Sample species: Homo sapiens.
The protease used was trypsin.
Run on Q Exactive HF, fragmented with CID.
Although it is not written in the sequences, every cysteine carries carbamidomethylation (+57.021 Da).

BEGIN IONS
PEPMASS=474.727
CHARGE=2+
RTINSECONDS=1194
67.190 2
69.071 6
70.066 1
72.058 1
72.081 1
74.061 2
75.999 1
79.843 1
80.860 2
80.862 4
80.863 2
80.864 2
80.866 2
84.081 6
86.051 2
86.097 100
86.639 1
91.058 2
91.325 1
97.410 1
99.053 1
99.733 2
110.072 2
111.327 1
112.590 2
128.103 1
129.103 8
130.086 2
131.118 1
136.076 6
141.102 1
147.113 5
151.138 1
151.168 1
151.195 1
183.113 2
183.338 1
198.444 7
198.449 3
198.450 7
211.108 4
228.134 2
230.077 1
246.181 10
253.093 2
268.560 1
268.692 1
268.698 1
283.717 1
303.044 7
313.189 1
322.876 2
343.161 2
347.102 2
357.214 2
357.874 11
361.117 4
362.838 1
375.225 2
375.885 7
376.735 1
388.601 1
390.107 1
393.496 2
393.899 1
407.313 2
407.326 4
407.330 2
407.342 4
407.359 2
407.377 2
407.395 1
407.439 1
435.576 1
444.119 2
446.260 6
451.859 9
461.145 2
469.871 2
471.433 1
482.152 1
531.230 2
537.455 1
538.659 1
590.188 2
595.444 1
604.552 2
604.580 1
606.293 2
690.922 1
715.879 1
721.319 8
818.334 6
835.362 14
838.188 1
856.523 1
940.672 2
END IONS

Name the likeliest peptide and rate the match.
{"INDCAEVK": "very high"}

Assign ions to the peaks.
[(72.081, "V immonium"), (84.081, "K-NH3 immonium"), (86.097, "L/I immonium"), (129.103, "y1-H2O"), (130.086, "y1-NH3"), (147.113, "y1"), (211.108, "b2-NH3"), (228.134, "b2"), (230.077, "internal ND"), (246.181, "y2"), (343.161, "b3"), (347.102, "internal DCA"), (357.214, "y3-H2O"), (361.117, "internal CAE"), (375.225, "y3"), (390.107, "internal NDC"), (446.260, "y4"), (461.145, "internal NDCA"), (606.293, "y5"), (721.319, "y6"), (818.334, "y7-NH3"), (835.362, "y7")]

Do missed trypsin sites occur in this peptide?
No site was missed.

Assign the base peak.
m/z 86.097 = L/I immonium; the immonium ion of leucine or isoleucine.